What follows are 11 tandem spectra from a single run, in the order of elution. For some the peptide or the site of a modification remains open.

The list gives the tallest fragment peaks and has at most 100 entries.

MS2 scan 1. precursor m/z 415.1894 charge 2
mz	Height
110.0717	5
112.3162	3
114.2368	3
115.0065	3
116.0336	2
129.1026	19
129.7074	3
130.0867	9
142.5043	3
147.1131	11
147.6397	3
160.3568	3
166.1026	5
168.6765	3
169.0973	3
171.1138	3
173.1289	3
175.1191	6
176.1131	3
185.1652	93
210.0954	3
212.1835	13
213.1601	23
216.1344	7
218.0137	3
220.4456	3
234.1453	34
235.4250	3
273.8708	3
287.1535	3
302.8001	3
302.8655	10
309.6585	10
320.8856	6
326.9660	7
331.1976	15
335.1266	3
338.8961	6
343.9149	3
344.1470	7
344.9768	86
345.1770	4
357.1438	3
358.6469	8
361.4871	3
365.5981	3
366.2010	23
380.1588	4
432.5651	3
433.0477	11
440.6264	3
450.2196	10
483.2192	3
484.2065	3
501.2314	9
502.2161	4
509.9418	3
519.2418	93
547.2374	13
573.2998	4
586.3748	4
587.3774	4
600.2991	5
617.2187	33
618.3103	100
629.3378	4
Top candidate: LVS(+79.97)SESK (prob. 99%)
Formula: C31H57N8O16P
Intensity explained: 61%
Backbone bonds with an ion: 5 of 6
Protein's organism: Homo sapiens
Peak identities: 129.1026 = y1-H2O, 130.0867 = y1-NH3, 147.1131 = y1, 185.1652 = a2, 213.1601 = b2, 216.1344 = y2-H2O, 234.1453 = y2, 309.6585 = y6-H3PO4^2, 345.1770 = y3-H2O, 358.6469 = y6^2, 366.2010 = p-H3PO4^2, 380.1588 = b3, 450.2196 = y4, 519.2418 = y5-H3PO4, 617.2187 = y5, 618.3103 = y6-H3PO4

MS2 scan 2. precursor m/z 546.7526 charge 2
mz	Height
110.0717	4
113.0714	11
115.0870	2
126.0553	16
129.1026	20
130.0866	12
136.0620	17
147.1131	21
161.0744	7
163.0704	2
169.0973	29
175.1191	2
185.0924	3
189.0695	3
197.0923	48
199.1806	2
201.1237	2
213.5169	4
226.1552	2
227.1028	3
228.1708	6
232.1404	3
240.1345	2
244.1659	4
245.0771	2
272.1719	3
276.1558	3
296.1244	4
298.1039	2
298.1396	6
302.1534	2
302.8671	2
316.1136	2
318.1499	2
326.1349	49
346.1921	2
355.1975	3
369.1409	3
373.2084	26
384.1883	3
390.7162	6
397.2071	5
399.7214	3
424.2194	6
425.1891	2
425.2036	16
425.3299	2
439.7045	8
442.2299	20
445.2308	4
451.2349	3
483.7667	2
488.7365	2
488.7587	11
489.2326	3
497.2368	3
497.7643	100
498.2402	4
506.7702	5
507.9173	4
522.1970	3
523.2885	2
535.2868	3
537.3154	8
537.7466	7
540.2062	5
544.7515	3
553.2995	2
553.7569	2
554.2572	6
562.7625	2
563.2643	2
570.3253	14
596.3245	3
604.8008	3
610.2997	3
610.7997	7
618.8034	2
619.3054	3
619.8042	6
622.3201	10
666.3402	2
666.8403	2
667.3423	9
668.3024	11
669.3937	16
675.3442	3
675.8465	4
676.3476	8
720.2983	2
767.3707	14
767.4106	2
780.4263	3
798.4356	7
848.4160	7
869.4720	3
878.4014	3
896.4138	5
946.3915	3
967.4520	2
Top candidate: APSLPSS(+79.97)PEK (prob. 95%)
Formula: C44H74N11O19P
Intensity explained: 37%
Backbone bonds with an ion: 5 of 9
Protein's organism: Homo sapiens
Peak identities: 129.1026 = y1-H2O, 130.0866 = y1-NH3, 147.1131 = y1, 169.0973 = b2, 276.1558 = y2, 355.1975 = y3-H2O, 373.2084 = y3, 442.2299 = y4-H3PO4, 497.7643 = p-H3PO4^2, 522.1970 = y4-H2O, 535.2868 = b6-H2O, 537.7466 = p-H2O^2, 540.2062 = y4, 553.2995 = b6, 622.3201 = b7-H3PO4, 720.2983 = b7, 848.4160 = b9-H3PO4, 946.3915 = b9

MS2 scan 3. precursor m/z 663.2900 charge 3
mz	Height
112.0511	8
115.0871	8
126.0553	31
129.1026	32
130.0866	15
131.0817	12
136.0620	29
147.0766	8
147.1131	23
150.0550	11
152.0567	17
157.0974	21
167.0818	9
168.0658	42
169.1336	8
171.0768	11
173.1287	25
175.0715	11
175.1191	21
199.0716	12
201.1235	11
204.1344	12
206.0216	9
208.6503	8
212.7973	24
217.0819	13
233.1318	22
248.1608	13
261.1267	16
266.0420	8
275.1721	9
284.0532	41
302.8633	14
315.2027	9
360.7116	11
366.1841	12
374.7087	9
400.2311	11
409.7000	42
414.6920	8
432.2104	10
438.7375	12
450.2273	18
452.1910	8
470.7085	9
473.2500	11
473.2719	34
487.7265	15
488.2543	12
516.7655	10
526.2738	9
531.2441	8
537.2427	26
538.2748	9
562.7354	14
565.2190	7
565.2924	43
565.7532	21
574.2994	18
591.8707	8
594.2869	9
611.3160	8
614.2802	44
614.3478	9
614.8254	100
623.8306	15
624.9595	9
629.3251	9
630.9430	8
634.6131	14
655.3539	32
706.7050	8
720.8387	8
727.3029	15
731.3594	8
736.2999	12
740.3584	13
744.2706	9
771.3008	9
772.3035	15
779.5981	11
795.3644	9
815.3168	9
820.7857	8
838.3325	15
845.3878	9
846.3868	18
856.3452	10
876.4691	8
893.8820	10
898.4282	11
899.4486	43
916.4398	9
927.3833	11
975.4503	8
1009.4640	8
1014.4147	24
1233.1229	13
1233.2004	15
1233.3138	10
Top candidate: S(+79.97)PQRSPLQSAESS(+79.97)PTAGK (prob. 60%); or SPQRS(+79.97)PLQSAESS(+79.97)PTAGK (prob. 20%); or S(+79.97)PQRSPLQSAES(+79.97)SPTAGK (prob. 15%)
Protein's organism: Homo sapiens
Peak identities under the best match: 129.1026 = y1-H2O, 130.0866 = y1-NH3, 147.1131 = y1, 167.0818 = b2-H3PO4, 204.1344 = y2, 275.1721 = y3, 374.7087 = b7-H3PO4^2, 414.6920 = b7-H2O^2, 438.7375 = b8-H3PO4^2, 473.2719 = y5, 487.7265 = b8^2, 531.2441 = b9^2, 538.2748 = b5-H3PO4, 562.7354 = y11-H2O^2, 629.3251 = y7-H3PO4, 727.3029 = y7, 838.3325 = y8-H2O, 846.3868 = b7, 856.3452 = y8, 876.4691 = b8-H3PO4, 916.4398 = y10-H3PO4, 927.3833 = y9, 1014.4147 = y10

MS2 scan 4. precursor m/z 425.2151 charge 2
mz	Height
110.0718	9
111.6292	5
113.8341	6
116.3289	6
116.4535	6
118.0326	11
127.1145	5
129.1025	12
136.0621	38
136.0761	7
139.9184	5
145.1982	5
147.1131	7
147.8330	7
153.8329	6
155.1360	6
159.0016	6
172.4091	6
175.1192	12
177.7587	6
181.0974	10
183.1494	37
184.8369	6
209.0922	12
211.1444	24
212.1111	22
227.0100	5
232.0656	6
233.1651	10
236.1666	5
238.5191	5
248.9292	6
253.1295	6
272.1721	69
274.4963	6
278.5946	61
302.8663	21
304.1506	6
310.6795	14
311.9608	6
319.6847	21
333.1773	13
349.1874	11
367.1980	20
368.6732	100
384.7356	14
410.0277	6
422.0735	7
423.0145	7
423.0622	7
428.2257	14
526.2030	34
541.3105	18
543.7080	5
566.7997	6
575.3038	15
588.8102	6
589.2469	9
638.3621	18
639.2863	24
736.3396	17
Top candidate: LPLSS(+79.97)PR (prob. 85%); or LPLS(+79.97)SPR (prob. 10%)
Formula: C34H61N10O13P
Intensity explained: 44%
Backbone bonds with an ion: 5 of 6
Peak identities under the best match: 175.1192 = y1, 183.1494 = a2, 211.1444 = b2, 272.1721 = y2, 319.6847 = y6-H3PO4^2, 368.6732 = y6^2, 428.2257 = y4-H3PO4, 526.2030 = y4, 541.3105 = y5-H3PO4, 638.3621 = y6-H3PO4, 639.2863 = y5, 736.3396 = y6

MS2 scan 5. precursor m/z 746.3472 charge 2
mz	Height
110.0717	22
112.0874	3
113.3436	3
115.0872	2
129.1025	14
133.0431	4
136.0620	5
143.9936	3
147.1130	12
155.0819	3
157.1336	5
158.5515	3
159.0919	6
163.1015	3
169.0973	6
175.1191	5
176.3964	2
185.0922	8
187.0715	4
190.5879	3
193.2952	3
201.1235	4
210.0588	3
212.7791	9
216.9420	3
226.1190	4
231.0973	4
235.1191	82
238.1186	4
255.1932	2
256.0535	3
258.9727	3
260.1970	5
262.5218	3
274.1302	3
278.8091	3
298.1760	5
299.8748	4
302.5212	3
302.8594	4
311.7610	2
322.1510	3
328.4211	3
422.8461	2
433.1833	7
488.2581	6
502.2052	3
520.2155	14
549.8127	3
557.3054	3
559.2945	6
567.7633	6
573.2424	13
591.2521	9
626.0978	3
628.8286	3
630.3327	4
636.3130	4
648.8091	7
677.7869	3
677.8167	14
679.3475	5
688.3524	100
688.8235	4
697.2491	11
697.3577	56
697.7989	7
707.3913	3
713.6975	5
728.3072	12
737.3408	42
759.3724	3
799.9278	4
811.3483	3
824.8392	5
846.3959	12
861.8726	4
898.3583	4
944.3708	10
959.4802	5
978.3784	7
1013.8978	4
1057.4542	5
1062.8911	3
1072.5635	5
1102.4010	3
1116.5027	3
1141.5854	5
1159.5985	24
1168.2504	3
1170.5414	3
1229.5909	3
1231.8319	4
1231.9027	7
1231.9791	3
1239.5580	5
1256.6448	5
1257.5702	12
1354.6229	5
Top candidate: HPSLISSDS(+79.97)NNLK (prob. 65%); or HPSLISS(+79.97)DSNNLK (prob. 20%); or HPSLIS(+79.97)SDSNNLK (prob. 10%)
Protein's organism: Homo sapiens
Peak identities under the best match: 110.0717 = immonium H, 129.1025 = y1-H2O, 147.1130 = y1, 185.0922 = int(PS), 201.1235 = int(SL), 235.1191 = b2, 260.1970 = y2, 298.1760 = int(PSL), 322.1510 = b3, 557.3054 = y5-H3PO4, 567.7633 = b11-H3PO4^2, 628.8286 = y12-H3PO4^2, 677.8167 = y12^2, 697.3577 = p-H3PO4^2, 737.3408 = p-H2O^2, 846.3959 = y8-H3PO4, 944.3708 = y8, 959.4802 = y9-H3PO4, 1057.4542 = y9, 1072.5635 = y10-H3PO4, 1159.5985 = y11-H3PO4, 1170.5414 = y10, 1239.5580 = y11-H2O, 1256.6448 = y12-H3PO4, 1257.5702 = y11, 1354.6229 = y12

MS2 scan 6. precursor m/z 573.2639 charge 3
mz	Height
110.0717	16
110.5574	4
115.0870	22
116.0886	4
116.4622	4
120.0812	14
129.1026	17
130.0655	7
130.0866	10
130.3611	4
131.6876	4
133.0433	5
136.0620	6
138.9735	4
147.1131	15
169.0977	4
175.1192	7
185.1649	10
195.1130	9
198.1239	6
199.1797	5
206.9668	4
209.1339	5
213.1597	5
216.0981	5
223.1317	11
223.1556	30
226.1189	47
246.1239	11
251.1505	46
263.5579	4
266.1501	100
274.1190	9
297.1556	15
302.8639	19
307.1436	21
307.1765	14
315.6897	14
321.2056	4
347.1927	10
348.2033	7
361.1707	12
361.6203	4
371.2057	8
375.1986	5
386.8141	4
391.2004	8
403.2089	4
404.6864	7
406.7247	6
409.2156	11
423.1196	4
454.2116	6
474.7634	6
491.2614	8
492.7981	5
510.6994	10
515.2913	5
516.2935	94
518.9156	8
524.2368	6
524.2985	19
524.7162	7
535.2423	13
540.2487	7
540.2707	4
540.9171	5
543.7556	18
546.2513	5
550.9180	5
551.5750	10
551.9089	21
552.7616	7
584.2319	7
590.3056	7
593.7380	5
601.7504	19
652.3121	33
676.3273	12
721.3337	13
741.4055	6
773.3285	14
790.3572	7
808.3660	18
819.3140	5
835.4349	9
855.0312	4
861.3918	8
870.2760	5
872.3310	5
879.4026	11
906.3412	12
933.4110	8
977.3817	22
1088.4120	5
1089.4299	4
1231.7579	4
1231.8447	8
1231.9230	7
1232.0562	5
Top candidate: HIPPAPQASS(+79.97)PTFC(+57.02)K (prob. 99%)
Formula: C73H113N20O24PS
Intensity explained: 58%
Backbone bonds with an ion: 12 of 14
Protein's organism: Homo sapiens
Peak identities: 110.0717 = immonium H, 120.0812 = immonium F, 129.1026 = y1-H2O, 130.0866 = y1-NH3, 133.0433 = immonium C(cam), 147.1131 = y1, 169.0977 = int(PA), 195.1130 = int(PP), 198.1239 = int(PQ-CO), 223.1317 = b4^2, 223.1556 = a2, 226.1189 = int(PQ), 251.1505 = b2, 266.1501 = int(PPA), 297.1556 = int(APQ), 307.1436 = y2, 307.1765 = b6^2, 348.2033 = b3, 361.1707 = y6-H3PO4^2, 371.2057 = b7^2, 404.6864 = y7-H3PO4^2, 406.7247 = b8^2, 454.2116 = y3, 491.2614 = int(PPAPQ), 516.2935 = b5, 552.7616 = y10-H3PO4^2, 601.7504 = y10^2, 652.3121 = y5, 721.3337 = y6-H3PO4, 741.4055 = b7, 808.3660 = y7-H3PO4, 819.3140 = y6, 879.4026 = y8-H3PO4, 906.3412 = y7, 977.3817 = y8, 1088.4120 = y9-NH3

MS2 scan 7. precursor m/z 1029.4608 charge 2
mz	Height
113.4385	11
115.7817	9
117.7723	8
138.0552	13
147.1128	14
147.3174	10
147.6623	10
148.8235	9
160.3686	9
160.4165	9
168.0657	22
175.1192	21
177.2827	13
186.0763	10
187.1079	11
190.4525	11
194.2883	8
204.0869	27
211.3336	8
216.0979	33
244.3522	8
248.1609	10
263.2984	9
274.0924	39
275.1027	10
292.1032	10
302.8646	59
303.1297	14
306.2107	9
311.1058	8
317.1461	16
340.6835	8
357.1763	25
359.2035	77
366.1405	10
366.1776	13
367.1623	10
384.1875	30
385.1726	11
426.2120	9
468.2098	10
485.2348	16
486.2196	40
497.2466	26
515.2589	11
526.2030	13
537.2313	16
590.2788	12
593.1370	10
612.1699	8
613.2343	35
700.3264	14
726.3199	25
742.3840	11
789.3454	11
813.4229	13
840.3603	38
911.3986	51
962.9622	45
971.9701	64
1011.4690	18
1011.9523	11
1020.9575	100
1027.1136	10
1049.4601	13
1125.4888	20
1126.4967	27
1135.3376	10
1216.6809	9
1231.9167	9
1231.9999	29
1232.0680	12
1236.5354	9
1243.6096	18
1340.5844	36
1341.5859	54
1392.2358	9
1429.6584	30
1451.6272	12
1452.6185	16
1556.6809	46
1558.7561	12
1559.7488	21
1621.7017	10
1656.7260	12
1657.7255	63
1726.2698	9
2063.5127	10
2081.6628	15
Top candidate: QSSVTSQSQDVANLSS(+79.97)PSR (prob. 98%)
Formula: C78H133N26O37P
Intensity explained: 40%
Backbone bonds with an ion: 13 of 18
Peak identities: 175.1192 = y1, 216.0979 = b2, 303.1297 = b3, 317.1461 = int(TSQ), 359.2035 = y3, 384.1875 = b4-H2O, 385.1726 = b4-NH3, 485.2348 = b5-H2O, 486.2196 = b5-NH3, 515.2589 = y5-H3PO4, 526.2030 = y4, 590.2788 = b6, 613.2343 = y5, 700.3264 = b7-H2O, 726.3199 = y6, 742.3840 = y7-H3PO4, 813.4229 = y8-H3PO4, 840.3603 = y7, 911.3986 = y8, 1125.4888 = y10, 1126.4967 = y10 isotope, 1236.5354 = y11-NH3, 1340.5844 = y12, 1341.5859 = y12 isotope, 1451.6272 = y13-NH3, 1452.6185 = y13-NH3 isotope, 1558.7561 = y15-H3PO4, 1559.7488 = y15-H3PO4 isotope, 1656.7260 = y15

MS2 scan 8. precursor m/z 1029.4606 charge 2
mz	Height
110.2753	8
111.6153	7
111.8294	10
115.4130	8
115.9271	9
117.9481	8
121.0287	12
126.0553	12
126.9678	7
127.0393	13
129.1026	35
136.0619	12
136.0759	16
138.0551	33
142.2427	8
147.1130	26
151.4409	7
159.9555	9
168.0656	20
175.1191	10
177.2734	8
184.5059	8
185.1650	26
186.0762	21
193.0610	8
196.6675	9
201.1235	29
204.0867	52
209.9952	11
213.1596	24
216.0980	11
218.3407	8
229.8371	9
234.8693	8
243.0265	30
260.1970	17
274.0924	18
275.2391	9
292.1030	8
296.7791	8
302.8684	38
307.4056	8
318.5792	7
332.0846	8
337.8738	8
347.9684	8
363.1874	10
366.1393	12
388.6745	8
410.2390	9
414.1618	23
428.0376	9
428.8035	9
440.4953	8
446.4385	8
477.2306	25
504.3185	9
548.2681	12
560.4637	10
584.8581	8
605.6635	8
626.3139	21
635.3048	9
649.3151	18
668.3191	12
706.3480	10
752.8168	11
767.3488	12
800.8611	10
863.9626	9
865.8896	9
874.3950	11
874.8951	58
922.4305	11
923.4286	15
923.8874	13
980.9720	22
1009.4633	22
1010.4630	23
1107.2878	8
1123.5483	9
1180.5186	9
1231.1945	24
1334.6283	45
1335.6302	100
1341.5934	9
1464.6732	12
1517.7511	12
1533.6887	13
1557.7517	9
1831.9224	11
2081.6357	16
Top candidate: VISQS(+79.97)EPDLSC(+57.02)ITANTDK (prob. 65%); or VIS(+79.97)QSEPDLSC(+57.02)ITANTDK (prob. 30%)
Protein's organism: Homo sapiens
Peak identities under the best match: 129.1026 = y1-H2O, 147.1130 = y1, 185.1650 = a2, 213.1596 = b2, 363.1874 = y3, 410.2390 = b4-H2O, 477.2306 = y4, 548.2681 = y5, 626.3139 = b6-H3PO4, 649.3151 = y6, 874.3950 = y16-H3PO4^2, 922.4305 = y8, 1009.4633 = y9, 1010.4630 = y9 isotope, 1334.6283 = y12

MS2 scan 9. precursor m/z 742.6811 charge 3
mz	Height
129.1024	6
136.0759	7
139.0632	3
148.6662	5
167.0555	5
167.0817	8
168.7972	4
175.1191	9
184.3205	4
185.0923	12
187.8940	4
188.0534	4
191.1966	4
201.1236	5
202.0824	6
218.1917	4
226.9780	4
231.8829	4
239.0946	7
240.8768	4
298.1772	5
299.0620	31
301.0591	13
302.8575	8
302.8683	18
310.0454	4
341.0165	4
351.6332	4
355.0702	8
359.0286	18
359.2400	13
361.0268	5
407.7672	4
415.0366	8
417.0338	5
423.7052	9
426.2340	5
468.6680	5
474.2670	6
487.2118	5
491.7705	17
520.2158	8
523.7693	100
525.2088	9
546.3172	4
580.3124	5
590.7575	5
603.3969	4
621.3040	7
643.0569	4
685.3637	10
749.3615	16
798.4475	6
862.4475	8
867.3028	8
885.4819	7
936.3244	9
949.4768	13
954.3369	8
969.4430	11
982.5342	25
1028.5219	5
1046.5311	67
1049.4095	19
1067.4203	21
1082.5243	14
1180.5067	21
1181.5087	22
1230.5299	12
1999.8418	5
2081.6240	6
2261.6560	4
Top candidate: SNS(+79.97)PTHYSLLPSLQM(+15.99)DALR (prob. 85%); or SNSPT(+79.97)HYSLLPSLQM(+15.99)DALR (prob. 15%)
Formula: C92H149N26O34PS
Intensity explained: 67%
Backbone bonds with an ion: 12 of 18
Protein's organism: Homo sapiens
Peak identities under the best match: 136.0759 = immonium Y, 167.0817 = int(PS-H2O), 175.1191 = y1, 185.0923 = int(PS), 201.1236 = int(SL), 202.0824 = b2, 298.1772 = int(LPS), 359.2400 = y3, 426.2340 = int(PSLQ), 468.6680 = b8-H2O^2, 474.2670 = y4, 491.7705 = y9-CH4SO^2, 523.7693 = y9^2, 525.2088 = b9-H2O^2, 580.3124 = y10^2, 590.7575 = b10^2, 621.3040 = y5, 685.3637 = y6-CH4SO, 749.3615 = y6, 798.4475 = y7-CH4SO, 862.4475 = y7, 867.3028 = b7, 885.4819 = y8-CH4SO, 936.3244 = b8-H2O, 949.4768 = y8, 954.3369 = b8, 969.4430 = b9-H3PO4, 982.5342 = y9-CH4SO, 1028.5219 = y9-H2O, 1046.5311 = y9, 1049.4095 = b9-H2O, 1067.4203 = b9, 1082.5243 = b10-H3PO4, 1180.5067 = b10, 1181.5087 = b10 isotope

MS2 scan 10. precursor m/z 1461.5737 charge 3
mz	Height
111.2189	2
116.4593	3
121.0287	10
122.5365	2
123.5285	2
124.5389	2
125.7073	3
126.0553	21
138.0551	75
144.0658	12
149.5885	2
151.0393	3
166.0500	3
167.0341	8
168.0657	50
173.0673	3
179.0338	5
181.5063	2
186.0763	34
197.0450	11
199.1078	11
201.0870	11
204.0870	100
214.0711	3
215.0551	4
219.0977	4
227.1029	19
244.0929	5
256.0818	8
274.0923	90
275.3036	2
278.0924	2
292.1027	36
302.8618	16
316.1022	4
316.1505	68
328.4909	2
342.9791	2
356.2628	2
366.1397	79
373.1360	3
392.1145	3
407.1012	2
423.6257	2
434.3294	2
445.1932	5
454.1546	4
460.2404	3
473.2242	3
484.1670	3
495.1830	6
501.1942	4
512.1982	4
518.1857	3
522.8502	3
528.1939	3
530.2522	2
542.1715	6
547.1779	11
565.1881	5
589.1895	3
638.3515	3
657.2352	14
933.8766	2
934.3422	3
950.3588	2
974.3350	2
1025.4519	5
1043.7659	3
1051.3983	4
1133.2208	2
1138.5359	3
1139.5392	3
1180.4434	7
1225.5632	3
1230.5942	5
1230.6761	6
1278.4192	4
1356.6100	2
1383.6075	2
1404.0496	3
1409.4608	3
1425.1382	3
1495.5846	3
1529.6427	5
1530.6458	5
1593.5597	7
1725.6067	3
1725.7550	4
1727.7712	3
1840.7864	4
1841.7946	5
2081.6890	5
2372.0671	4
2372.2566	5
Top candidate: NEEGAPQEGILEDM(+15.99)PVDPDNEAYEMPS(+79.97)EEGYQDYEPEA (prob. 75%); or NEEGAPQEGILEDM(+15.99)PVDPDNEAYEMPSEEGY(+79.97)QDYEPEA (prob. 5%)
Protein's organism: Homo sapiens
Peak identities under the best match: 201.0870 = y2-H2O, 219.0977 = y2, 244.0929 = b2, 316.1505 = y3, 373.1360 = b3, 445.1932 = y4, 484.1670 = b5-NH3, 501.1942 = b5, 1025.4519 = b10, 1138.5359 = b11, 1139.5392 = b11 isotope, 1495.5846 = y13-H3PO4, 1529.6427 = b14, 1530.6458 = b14 isotope, 1593.5597 = y13, 1725.7550 = b16, 1840.7864 = b17, 1841.7946 = b17 isotope

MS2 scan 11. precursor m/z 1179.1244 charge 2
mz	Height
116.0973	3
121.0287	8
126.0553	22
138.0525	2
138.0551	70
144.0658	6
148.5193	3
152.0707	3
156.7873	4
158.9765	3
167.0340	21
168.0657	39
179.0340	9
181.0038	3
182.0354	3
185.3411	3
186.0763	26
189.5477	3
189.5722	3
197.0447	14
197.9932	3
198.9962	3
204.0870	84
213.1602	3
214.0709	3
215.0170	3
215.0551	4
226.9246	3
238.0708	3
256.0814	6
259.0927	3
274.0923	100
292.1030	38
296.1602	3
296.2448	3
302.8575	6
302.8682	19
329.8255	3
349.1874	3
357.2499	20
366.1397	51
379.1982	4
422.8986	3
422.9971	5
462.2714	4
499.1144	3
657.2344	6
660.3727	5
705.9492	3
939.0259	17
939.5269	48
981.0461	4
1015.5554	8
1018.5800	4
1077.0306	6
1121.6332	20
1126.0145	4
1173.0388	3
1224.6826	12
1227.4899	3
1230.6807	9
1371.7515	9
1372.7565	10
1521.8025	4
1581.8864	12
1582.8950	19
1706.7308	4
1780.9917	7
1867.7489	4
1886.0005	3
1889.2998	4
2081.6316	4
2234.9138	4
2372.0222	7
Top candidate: VIST(+79.97)PPTPIFPISDDVGAIPIK (prob. 70%); or VIS(+79.97)TPPTPIFPISDDVGAIPIK (prob. 20%)
Protein's organism: Homo sapiens
Peak identities under the best match: 213.1602 = b2, 357.2499 = y3, 939.0259 = y18^2, 1224.6826 = y12, 1371.7515 = y13, 1372.7565 = y13 isotope, 1581.8864 = y15, 1582.8950 = y15 isotope

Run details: The sample derives from Homo sapiens. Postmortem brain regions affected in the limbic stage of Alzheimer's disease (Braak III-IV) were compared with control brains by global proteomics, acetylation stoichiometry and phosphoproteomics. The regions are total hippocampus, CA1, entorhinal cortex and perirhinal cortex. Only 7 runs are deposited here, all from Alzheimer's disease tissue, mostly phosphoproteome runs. Conditions of this sample: material: brain tissue, entorhinal cortex; clinical group: Alzheimer's disease (Braak stage III-IV); extract: Fe(III)-IMAC phosphopeptide enrichment. For digestion, trypsin was used. Instrument and fragmentation method: Q Exactive HF, HCD.